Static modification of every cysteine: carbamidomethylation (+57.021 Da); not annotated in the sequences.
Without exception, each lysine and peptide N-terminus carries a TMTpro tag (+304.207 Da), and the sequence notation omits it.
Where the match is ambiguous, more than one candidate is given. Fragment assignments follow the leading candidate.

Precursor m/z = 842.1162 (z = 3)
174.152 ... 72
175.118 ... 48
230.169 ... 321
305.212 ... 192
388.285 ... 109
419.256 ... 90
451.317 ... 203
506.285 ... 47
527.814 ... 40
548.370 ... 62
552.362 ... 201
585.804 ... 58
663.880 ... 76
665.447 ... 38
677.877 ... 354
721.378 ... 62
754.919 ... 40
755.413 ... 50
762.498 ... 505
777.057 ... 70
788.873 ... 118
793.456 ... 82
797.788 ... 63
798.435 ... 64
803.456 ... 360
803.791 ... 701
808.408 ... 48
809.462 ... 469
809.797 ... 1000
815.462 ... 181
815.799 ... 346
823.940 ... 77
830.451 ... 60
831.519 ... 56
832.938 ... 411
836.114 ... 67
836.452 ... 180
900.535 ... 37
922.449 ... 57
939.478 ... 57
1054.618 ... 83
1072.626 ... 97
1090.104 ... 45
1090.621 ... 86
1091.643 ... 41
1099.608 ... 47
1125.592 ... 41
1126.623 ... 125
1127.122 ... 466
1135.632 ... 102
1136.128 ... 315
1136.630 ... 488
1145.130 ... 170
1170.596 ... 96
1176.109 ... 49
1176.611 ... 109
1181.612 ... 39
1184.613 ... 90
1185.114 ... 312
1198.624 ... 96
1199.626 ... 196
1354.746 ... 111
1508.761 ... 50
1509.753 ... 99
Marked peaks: 451.317 y1 +K, 552.362 y2 +T, 665.447 y3 +I, 762.498 y4 +P, 1170.596 y8, 585.804 y8 2+, 419.256 b1 +N, 506.285 b2 +S, 721.378 b4 +SQ, 808.408 b5 +S, 922.449 b7 +GG, 1354.746 b8 +K, 677.877 b8 2+, 754.919 b10 2+ +PG, 798.435 b11 2+ +S, 831.519 y5-H3PO4, 1072.626 y8-H3PO4, 832.938 b12-H3PO4 2+, 809.462 p-H3PO4 3+, 836.114 p-H2O 3+, 305.212 whole tag, 809.797 p-H3PO4 3+ iso1, 836.452 p-H2O 3+ iso1
ID: NSSQSGGKPGSS[Phospho]PITK (confidence 95%)
Mods: phosphorylation on S12; Error: -9.8 ppm; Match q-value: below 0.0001; Observed mass: 2523.327 Da; Order not fixed by the main ion series: S3-Q4, P9-G10

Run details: Species in the dataset: Homo sapiens and Bos taurus. Peptides were generated by digestion with trypsin. The instrument in this experiment was Orbitrap Ascend; ions were fragmented by HCD.